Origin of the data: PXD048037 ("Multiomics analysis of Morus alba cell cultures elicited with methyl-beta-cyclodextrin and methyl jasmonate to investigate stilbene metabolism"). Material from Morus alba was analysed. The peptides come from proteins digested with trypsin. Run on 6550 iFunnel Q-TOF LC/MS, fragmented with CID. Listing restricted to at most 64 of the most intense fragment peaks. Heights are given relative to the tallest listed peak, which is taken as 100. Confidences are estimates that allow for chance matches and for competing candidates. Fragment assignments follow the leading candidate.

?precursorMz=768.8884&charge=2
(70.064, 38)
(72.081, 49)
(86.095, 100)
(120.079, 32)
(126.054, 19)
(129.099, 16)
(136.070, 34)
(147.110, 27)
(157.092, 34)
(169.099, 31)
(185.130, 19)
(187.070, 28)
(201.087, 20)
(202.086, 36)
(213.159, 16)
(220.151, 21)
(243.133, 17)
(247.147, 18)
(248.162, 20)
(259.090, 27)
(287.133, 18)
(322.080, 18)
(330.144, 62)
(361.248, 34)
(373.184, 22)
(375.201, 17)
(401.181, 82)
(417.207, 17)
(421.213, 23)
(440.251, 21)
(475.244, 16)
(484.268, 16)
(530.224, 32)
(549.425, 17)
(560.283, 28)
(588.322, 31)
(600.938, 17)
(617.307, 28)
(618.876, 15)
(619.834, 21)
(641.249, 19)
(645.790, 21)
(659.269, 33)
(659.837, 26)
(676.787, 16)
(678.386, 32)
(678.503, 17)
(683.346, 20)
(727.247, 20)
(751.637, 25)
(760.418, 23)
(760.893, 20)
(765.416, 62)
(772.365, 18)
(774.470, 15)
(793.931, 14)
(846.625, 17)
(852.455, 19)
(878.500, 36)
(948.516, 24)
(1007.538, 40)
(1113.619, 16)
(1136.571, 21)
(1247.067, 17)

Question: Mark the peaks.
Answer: 147.110 = y1, 248.162 = y2, 361.248 = y3, 678.386 = y6, 765.416 = y7, 878.500 = y8, 1007.538 = y9, 1136.571 = y10, 330.144 = b3, 401.181 = b4, 530.224 = b5, 659.269 = b6, 772.365 = b7, 560.283 = y10-NH3++, 641.249 = b6-H2O, 373.184 = a4, 201.087 = internal AE, 213.159 = internal VL, 243.133 = internal EI, 259.090 = internal EE, 72.081 = imm V, 86.095 = imm L/I, 120.079 = imm F

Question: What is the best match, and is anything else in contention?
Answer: (pyro)-QFAAEEISSMVLTK (prob. 99%)

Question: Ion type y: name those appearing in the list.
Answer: y1, y2, y3, y6, y7, y8, y9 and y10.

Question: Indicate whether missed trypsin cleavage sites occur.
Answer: Zero.

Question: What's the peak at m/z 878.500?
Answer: m/z: 878.500 | Ion: y8 | Description: the last 8 residues (ISSMVLTK), charge 1+